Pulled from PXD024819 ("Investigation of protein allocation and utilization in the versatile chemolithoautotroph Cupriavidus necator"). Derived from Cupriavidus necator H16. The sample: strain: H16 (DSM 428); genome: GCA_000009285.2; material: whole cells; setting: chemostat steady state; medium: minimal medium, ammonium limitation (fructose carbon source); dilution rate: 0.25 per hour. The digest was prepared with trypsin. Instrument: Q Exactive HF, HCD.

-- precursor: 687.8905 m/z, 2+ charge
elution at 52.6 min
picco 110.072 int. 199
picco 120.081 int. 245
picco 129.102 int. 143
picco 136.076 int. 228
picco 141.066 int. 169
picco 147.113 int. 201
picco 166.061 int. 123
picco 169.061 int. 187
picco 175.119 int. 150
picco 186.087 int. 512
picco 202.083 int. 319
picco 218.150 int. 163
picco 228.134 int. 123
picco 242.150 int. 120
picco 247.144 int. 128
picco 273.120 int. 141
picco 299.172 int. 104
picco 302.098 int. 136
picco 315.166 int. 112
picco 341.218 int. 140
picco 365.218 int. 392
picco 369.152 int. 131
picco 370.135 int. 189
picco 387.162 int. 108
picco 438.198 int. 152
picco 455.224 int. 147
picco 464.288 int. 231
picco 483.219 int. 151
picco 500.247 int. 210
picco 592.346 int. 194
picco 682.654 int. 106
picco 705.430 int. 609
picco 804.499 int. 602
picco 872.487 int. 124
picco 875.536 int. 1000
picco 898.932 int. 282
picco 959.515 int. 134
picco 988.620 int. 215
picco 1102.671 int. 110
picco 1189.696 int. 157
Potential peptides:
- ANSNLAVLQVFAK (0.99)
Modified residues: none | Calculated monoisotopic mass: 1373.7667 Da | Mass error: -0.2 ppm | Bond coverage: 11 of 12 | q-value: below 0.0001 | Species: Cupriavidus necator
Fragment assignments:
y1	147.113
y2	218.150
y3	365.218
y4	464.288
y5	592.346
y6	705.430
y7	804.499
y8	875.536
y9	988.620
y10	1102.671
y11	1189.696
b2	186.087
b3	273.120
b4	387.162
b5	500.247
y1-H2O	129.102
b2-NH3	169.061
b4-H2O	369.152
b4-NH3	370.135
b5-NH3	483.219
int. NS	202.083
int. NL	228.134
int. LQ	242.150
int. VF	247.144
int. NLA	299.172
int. SNL	315.166
int. VLQ	341.218
imm(F)	120.081